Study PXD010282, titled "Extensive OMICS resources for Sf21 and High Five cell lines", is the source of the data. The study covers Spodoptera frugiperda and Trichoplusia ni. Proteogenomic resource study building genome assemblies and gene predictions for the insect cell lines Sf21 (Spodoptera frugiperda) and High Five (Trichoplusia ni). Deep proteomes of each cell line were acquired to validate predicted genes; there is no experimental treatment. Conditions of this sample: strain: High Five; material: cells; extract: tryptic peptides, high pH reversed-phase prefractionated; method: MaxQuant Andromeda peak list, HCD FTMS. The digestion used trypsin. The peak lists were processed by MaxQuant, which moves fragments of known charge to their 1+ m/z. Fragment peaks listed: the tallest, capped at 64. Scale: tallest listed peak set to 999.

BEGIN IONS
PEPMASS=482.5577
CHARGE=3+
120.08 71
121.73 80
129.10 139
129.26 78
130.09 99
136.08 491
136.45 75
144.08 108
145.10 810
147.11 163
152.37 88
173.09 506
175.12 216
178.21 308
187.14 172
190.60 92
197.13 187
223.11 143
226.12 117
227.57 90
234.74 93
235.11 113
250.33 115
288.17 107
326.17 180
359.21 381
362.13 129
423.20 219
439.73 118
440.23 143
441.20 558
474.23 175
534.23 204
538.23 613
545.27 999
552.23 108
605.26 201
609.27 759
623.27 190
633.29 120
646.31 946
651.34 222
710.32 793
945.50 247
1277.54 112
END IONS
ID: TAESYALTADTM[Oxidation]R
Conf.: very strong, 99%
Molecular formula: C59H96N16O24S
Measured neutral mass: 1444.651 Da
Peak assignments: immonium Y (136.08) | a2 (145.10) | b2 (173.09) | y1 (175.12) | int. YA (235.11) | y3-CH4SO (359.21) | y3 (423.20) | y4-CH4SO (474.23) | b5-H2O (534.23) | y4 (538.23) | y5-CH4SO (545.27) | b5 (552.23) | b6-H2O (605.26) | y5 (609.27) | b6 (623.27) | y6-CH4SO (646.31) | y6 (710.32)